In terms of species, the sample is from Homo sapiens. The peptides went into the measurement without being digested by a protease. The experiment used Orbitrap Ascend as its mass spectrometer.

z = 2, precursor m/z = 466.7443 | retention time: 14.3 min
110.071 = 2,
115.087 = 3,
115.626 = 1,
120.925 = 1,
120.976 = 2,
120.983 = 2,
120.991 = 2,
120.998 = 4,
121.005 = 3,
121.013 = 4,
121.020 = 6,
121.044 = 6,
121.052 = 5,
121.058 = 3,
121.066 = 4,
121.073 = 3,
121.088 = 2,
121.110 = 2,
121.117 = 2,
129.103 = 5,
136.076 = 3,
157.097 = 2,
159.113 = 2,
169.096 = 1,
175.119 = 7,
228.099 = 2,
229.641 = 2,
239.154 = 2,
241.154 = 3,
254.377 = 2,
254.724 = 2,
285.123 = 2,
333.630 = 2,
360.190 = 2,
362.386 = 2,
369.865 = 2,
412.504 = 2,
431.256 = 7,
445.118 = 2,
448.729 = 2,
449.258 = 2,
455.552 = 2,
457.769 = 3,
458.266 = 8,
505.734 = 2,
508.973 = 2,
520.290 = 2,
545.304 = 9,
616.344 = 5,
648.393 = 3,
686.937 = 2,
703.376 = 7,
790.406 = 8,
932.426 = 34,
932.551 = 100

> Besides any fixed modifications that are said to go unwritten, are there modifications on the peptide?
Nope.

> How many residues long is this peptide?
Its length is 10 residues.

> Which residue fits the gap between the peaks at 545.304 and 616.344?
For a gap of 71.040, the match is alanine (A), with residue mass 71.037.

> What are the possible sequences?
1. AASSASPVSR - firm

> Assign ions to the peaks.
545.304 is y5, 790.406 is y8, 175.119 is y1, 703.376 is y7, 616.344 is y6, 115.087 is a2

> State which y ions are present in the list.
y1, y5, y6, y7 and y8.

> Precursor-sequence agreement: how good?
The calculated value is m/z 466.7434, and the resulting error is +1.9 ppm.

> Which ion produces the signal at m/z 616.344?
The signal at m/z 616.344 corresponds to y6, namely the last 6 residues (ASPVSR), charge 1+.